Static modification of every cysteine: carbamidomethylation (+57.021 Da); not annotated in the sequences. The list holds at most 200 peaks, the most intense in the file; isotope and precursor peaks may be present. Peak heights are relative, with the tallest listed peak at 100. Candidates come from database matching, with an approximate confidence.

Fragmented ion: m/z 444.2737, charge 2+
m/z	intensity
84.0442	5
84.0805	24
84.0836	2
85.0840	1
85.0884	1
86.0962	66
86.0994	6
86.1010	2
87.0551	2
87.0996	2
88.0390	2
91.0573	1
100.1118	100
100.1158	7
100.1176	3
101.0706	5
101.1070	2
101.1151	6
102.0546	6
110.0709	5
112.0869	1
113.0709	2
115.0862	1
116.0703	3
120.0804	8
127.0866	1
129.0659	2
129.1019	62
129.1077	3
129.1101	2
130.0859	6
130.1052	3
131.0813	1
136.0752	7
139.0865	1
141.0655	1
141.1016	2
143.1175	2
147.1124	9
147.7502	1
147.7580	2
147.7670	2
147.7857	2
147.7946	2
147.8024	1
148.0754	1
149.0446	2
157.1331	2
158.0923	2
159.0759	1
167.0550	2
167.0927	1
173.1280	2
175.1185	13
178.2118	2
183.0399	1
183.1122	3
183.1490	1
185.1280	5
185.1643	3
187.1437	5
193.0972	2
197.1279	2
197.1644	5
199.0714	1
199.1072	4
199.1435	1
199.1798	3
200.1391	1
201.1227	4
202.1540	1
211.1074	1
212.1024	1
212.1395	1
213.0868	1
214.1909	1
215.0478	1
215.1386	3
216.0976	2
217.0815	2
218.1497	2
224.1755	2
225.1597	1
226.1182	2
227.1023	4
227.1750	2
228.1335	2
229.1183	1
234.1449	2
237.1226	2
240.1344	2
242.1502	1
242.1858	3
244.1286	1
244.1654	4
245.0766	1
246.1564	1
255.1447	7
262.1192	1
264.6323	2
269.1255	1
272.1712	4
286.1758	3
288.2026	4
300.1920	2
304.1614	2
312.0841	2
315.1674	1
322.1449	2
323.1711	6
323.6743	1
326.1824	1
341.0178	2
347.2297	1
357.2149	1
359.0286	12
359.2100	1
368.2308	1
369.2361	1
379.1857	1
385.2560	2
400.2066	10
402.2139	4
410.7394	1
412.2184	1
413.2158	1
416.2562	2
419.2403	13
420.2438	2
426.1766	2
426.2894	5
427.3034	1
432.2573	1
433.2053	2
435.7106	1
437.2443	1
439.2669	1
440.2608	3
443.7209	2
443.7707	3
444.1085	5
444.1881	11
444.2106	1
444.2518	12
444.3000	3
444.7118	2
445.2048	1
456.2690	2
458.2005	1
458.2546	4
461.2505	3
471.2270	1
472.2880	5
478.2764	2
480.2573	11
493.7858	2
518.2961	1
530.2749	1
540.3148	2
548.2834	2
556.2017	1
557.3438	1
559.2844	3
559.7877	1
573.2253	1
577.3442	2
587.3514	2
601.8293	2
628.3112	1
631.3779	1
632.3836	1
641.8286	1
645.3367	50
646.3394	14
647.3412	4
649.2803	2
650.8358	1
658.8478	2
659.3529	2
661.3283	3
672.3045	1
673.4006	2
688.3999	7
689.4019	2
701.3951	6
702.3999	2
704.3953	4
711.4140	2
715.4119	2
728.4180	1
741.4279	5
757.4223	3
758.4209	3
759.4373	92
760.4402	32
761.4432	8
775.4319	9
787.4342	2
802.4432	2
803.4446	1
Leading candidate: KAN(deam)TALIR (85%)
Elemental formula: C38H70N12O12
Precursor mass error: +10.4 ppm
Explained intensity: 28%
Bond coverage: 6 of 7
Peak labels: 175.1185 y1, 288.2026 y2, 688.3999 y6, 759.4373 y7, 200.1391 b2, 315.1674 b3, 244.1286 b5++, 357.2149 b7++, 158.0923 y1-NH3, 741.4279 y7-H2O, 183.1122 b2-NH3, 101.1070 a1, 286.1758 int. TAL, 84.0805 imm K-NH3, 86.0962 imm L/I, 112.0869 imm R-NH3, 129.1101 imm R, 85.0840 imm K-NH3 iso1, 689.4019 y6 iso1, 760.4402 y7 iso1, 761.4432 y7 iso2

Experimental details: The sample is from Borreliella burgdorferi.